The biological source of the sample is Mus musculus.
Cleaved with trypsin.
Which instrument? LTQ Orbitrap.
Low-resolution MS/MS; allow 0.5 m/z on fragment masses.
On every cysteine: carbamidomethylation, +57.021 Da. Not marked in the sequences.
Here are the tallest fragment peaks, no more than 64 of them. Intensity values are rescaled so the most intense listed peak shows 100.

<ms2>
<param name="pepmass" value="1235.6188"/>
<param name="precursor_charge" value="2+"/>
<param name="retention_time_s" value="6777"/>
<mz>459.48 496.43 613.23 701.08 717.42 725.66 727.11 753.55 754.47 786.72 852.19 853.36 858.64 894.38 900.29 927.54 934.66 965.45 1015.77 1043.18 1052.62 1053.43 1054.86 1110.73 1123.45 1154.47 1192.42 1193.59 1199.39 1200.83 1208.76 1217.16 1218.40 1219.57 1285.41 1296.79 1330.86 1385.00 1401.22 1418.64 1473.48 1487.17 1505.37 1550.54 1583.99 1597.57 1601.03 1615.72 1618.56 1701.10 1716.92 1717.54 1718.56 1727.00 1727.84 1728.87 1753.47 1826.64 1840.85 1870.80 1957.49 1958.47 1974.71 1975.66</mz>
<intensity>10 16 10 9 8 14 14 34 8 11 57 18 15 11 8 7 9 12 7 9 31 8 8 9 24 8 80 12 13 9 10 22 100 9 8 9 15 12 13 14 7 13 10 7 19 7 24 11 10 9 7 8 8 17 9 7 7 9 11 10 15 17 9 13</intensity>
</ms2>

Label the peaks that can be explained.
y4	496.43
y7	753.55
y8	852.19
y9	965.45
y10	1052.62
y11	1123.45
y17	1840.85
y19++	1043.18
b13	1418.64
b15	1618.56
b19	1974.71
y15-NH3	1597.57
b6-NH3	613.23
y7 13C	754.47
y8 13C	853.36
y10 13C	1053.43
b19 13C	1975.66

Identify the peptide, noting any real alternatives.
{"QAADMILLDDNFASIVTGVEEGR[+6.0201]": "99%"}

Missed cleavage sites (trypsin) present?
No missed cleavages.

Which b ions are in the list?
b13, b15 and b19.

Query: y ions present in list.
y4, y7, y8, y9, y10, y11, y17 and y19.